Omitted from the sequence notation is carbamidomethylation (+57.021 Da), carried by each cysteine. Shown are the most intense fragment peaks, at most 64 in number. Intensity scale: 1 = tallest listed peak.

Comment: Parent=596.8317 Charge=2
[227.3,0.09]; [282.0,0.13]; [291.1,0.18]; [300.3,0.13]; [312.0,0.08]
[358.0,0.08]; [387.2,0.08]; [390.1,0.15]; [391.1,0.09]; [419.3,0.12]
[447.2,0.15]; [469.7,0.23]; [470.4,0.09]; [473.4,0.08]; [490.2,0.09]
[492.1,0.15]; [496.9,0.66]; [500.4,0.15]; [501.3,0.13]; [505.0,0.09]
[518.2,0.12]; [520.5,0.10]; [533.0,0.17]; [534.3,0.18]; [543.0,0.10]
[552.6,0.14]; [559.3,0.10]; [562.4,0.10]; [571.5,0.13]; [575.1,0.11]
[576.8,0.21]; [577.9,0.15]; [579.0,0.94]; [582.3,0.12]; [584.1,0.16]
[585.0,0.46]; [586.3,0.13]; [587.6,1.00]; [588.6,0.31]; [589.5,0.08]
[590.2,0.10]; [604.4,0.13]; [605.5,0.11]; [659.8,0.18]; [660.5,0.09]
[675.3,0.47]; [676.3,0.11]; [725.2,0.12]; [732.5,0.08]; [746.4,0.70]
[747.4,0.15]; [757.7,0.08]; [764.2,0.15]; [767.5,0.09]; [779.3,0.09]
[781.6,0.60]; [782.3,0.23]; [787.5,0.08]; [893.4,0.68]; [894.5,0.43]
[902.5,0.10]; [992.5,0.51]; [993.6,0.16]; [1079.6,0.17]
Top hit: LSVFAADVVSGK, near certain
PTMs: none | Molecular formula: C54H89N13O17 | Error: -0.9 ppm | Matched intensity: 47% | Bonds covered: 8 of 11 | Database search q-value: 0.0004 | Source protein: Glucose-6-phosphate isomerase (KP509_23G047400, A0A8T2S1V8) | Species: Ceratopteris richardii | Precursor neutral mass: 1191.649 Da | Order not fixed by the main ion series: D7-V8, S10-K12
What each peak is: 291.1 (y3 +SGK), 390.1 (y4 +V), 604.4 (y6 +DV), 675.3 (y7 +A), 746.4 (y8 +A), 893.4 (y9 +F), 992.5 (y10 +V), 496.9 (y10++), 1079.6 (y11 +S), 300.3 (b3 +LSV), 447.2 (b4 +F), 518.2 (b5 +A), 902.5 (b9), 586.3 (y6-H2O), 419.3 (a4), 490.2 (a5), 587.6 (p-H2O++), 676.3 (y7 M+1), 747.4 (y8 M+1), 894.5 (y9 M+1), 993.6 (y10 M+1)

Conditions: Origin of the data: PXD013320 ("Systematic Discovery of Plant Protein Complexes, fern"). Organism(s): Ceratopteris richardii. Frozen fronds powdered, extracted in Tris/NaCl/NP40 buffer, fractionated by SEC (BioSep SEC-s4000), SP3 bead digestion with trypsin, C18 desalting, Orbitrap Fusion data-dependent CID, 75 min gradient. Recorded for this sample: run type: fraction series; material: frond extract; extract: native extract, size exclusion chromatography. Enzymatic digestion was performed using trypsin. Instrument | Orbitrap Fusion. Fragment tolerance: 0.5 m/z.